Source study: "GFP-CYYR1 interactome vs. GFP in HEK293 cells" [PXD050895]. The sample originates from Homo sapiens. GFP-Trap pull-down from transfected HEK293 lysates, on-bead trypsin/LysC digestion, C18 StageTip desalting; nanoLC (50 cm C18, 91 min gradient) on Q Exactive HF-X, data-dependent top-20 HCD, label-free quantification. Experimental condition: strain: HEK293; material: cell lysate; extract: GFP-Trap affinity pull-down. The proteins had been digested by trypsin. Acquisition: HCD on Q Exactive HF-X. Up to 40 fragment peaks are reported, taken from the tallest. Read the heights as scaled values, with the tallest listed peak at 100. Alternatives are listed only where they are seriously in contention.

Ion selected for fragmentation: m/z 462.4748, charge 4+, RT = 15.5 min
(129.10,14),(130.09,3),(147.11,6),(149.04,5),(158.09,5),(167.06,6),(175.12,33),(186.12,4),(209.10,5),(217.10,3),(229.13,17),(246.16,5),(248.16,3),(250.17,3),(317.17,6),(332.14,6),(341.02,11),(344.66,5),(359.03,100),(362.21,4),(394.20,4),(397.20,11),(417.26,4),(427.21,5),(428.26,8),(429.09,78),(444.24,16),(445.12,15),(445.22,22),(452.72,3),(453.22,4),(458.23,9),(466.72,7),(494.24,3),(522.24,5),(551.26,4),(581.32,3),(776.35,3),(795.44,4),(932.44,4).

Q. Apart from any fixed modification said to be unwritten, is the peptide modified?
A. Nope.

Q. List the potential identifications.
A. HASAPSHVQPSDSEKNR
Certainty: almost certain
Alternative assignments: -

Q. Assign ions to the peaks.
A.
ion	m/z
y1-NH3	158.09
y1	175.12
b2	209.10
y5²⁺	317.17
b7²⁺	344.66
b8²⁺	394.20
y3	417.26
b9²⁺	458.23
y8²⁺	466.72
y13³⁺	494.24
y9-NH3²⁺	522.24
b6	551.26
y8	932.44

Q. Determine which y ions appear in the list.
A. y1, y3, y5, y8 and y13.